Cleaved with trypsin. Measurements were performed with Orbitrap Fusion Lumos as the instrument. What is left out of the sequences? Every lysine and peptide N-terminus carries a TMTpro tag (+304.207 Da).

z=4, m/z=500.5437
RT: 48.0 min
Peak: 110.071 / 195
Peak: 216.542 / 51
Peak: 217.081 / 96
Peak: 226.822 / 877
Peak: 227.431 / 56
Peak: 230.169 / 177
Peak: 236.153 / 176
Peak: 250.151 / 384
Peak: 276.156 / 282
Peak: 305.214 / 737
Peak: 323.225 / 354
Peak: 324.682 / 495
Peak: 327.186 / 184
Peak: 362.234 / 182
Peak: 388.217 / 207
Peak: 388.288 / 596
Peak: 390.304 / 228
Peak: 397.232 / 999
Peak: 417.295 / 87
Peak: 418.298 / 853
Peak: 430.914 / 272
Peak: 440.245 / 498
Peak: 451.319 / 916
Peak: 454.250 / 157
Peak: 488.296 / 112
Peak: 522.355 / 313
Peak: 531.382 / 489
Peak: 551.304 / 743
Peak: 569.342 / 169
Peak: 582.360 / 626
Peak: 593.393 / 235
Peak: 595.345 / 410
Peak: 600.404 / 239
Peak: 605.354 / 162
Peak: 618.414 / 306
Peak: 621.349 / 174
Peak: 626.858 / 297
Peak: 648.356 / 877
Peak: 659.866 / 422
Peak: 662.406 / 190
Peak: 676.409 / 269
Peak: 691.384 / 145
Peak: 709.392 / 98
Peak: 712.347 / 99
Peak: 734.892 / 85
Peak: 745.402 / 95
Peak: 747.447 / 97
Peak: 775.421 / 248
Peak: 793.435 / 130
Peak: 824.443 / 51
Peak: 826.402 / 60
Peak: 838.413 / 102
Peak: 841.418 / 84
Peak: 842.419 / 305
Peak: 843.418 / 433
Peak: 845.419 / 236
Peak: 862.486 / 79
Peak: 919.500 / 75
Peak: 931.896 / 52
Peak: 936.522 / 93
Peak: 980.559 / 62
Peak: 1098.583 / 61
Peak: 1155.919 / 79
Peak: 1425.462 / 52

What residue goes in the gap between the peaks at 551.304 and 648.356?
The match is proline (P): gap 97.052, residue mass 97.053.

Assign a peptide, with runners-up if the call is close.
ILSEN(+0.98)GKPPAAHR 99%

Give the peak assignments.
454.250: y4
551.304: y5
276.156: y5²⁺
648.356: y6
324.682: y6²⁺
569.342: y8²⁺
626.858: y9²⁺
691.384: y10²⁺
734.892: y11²⁺
418.298: b1
531.382: b2
618.414: b3
747.447: b4
862.486: b5
919.500: b6
676.409: b7²⁺
600.404: b3-H2O
390.304: a1
605.354: N(+0.98)GK internal
110.071: imm H
305.214: tag ion

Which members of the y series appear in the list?
y4, y5, y6, y8, y9, y10 and y11.

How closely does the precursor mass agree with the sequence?
We calculate m/z 500.5450, so the error is -2.5 ppm.

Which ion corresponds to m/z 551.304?
m/z 551.304 represents y5, namely the last 5 residues (PAAHR), charge 1+.